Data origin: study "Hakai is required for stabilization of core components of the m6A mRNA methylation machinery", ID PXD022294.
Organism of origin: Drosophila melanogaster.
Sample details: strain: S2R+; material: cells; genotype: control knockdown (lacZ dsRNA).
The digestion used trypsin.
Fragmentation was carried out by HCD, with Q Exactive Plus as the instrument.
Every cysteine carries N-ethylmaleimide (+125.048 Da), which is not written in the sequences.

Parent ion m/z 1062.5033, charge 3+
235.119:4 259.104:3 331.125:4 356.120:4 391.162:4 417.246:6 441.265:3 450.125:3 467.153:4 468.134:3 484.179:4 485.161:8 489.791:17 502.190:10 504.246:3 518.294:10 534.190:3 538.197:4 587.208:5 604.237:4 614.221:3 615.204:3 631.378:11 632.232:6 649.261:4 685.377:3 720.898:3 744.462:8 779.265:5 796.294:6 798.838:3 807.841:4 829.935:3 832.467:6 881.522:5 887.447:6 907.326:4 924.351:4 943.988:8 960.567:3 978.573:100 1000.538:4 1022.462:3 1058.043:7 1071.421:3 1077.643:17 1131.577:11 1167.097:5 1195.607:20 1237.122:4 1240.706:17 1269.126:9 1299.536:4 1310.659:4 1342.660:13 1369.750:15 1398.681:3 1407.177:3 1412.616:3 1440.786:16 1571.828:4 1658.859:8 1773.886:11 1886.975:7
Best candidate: GNSNEFM[+15.9949]GAFDIIDSMAEYVPHLLTGNVK (99%)
PTMs: oxidation on M7
Monoisotopic mass: 3184.4845 Da
Mass error: +1.1 ppm
Explained intensity: 91%
Cleavages seen: 23 of 28
Residues the ladder does not order: G1-S3, G26-K29
Assignments: 978.573: y9 | 1195.607: y22^2+ | 1240.706: y11 | 1077.643: y10 | 489.791: y9^2+ | 1440.786: y13 | 1369.750: y12 | 1342.660: y24^2+ | 1131.577: y20^2+ | 1773.886: y16 | 631.378: y6 | 502.190: b5 | 518.294: y5 | 1269.126: y23^2+ | 1658.859: y15 | 485.161: b5-NH3 | 943.988: y17^2+ | 744.462: y7 | 1058.043: y19^2+ | 1886.975: y17 | 796.294: b7 | 632.232: b6-NH3 | 417.246: y4 | 887.447: y16^2+ | 881.522: y8 | 779.265: b7-NH3 | 1167.097: y21^2+ | 391.162: internal-NEF | 1000.538: y18^2+ | 1299.536: b12 | 1571.828: y14 | 235.119: internal-PH | 907.326: b9-NH3 | 331.125: internal-SNE | 924.351: b9 | 649.261: b6 | 538.197: internal-NEFM[+15.9949] | 1310.659: y24-CH4SO^2+ | 1237.122: y23-CH4SO^2+ | 484.179: b5-H2O | 356.120: b4-NH3 | 829.935: y15^2+ | 1412.616: b13 | 1407.177: y25^2+ | 685.377: y12^2+ | 720.898: y13^2+ | 960.567: y9-H2O | 441.265: y8^2+ | 1398.681: y25-NH3^2+ | 259.104: b3 | 1071.421: b10